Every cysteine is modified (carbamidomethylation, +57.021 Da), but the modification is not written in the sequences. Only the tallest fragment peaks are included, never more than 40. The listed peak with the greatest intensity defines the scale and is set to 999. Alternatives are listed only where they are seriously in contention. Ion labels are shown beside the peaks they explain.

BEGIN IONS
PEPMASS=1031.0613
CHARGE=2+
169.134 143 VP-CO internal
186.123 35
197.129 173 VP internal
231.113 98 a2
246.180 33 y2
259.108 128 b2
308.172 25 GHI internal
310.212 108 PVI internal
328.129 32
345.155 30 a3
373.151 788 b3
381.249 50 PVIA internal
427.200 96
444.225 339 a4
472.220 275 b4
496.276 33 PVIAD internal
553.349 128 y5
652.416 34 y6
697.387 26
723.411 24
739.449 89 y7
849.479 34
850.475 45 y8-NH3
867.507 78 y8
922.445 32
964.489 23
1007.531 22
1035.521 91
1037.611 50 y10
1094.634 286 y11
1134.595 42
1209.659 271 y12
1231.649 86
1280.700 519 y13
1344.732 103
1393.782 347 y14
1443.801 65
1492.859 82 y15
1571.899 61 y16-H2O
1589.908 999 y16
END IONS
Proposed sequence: [Gln->pyro-Glu]-QFNVPVIADGGIQSVGHIVK (confidence 99%)
Modified residues: cyclisation to pyroglutamate on the N-terminus; Elemental formula: C94H149N25O27; Theoretical neutral mass: 2060.1055 Da; Neutral mass: 2060.108 Da; Order not shown by the fragments: Q1-F2, G11-I12, G16-I18, V19-K20

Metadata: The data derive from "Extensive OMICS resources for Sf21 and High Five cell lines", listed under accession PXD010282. Species listed for the study: Spodoptera frugiperda and Trichoplusia ni. Sample details: strain: High Five; material: cells; extract: tryptic peptides, high pH reversed-phase prefractionated; method: MaxQuant Andromeda peak list, HCD FTMS. The protein sample was treated with trypsin for digestion. The software merged each recognised isotope cluster into one peak at charge 1.